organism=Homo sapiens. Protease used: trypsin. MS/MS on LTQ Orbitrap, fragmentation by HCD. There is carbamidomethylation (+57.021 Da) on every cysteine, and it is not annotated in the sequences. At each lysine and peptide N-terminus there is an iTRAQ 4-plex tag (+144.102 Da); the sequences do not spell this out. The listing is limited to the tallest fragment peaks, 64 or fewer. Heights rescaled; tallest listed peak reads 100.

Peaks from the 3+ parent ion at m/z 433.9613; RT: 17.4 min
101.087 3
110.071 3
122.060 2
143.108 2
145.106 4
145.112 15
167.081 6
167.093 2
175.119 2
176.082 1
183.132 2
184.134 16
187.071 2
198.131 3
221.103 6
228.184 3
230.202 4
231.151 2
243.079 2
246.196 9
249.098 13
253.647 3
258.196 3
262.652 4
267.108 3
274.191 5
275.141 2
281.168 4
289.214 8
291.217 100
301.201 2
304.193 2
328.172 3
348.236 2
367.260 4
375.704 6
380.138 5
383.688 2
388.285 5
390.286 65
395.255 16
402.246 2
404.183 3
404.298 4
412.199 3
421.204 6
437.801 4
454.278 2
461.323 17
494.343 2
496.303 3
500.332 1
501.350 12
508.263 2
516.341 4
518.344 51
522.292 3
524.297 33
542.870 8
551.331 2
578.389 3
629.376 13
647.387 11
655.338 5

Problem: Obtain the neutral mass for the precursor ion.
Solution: The expression (m/z − 1.00728) × 3 evaluates to 1298.862 Da.

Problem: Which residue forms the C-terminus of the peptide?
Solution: Lysine, written K.

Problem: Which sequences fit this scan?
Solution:
1. APLTKPLK 0.99

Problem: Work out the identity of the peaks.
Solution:
* 274.191 = y1-NH3
* 291.217 = y1
* 404.298 = y2
* 437.801 = y5++
* 494.343 = y6++
* 501.350 = y3
* 542.870 = y7++